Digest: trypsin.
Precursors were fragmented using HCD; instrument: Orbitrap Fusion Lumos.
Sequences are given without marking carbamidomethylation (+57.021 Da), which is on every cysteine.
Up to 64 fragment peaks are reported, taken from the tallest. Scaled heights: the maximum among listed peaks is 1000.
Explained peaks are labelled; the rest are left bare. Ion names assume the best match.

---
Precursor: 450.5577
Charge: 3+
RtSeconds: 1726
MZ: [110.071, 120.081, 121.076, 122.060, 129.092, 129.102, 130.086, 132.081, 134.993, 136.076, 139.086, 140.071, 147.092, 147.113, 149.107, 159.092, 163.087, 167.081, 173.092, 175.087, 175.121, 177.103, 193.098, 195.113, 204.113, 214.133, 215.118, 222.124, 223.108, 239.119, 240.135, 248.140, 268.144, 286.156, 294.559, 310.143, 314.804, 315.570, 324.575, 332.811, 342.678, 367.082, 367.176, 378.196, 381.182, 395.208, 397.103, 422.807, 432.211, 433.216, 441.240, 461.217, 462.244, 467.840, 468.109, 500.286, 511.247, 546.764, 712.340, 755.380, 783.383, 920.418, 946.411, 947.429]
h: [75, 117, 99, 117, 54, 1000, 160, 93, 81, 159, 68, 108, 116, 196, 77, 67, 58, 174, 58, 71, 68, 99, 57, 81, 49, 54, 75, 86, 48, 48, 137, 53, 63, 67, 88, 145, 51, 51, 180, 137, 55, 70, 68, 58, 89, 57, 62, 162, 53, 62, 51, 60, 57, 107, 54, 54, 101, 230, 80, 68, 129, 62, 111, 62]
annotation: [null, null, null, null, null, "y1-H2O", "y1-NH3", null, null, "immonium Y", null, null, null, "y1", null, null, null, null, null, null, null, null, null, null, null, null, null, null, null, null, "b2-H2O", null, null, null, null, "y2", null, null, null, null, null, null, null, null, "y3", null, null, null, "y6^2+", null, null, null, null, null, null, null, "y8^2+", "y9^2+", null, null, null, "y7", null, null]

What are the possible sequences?
EKATGRYYAM[Dioxidation]K
Probability correct: 0.90

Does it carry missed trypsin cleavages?
2; cleavage was missed after K2 and R6.

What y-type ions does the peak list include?
y1, y2, y3, y6, y7, y8 and y9.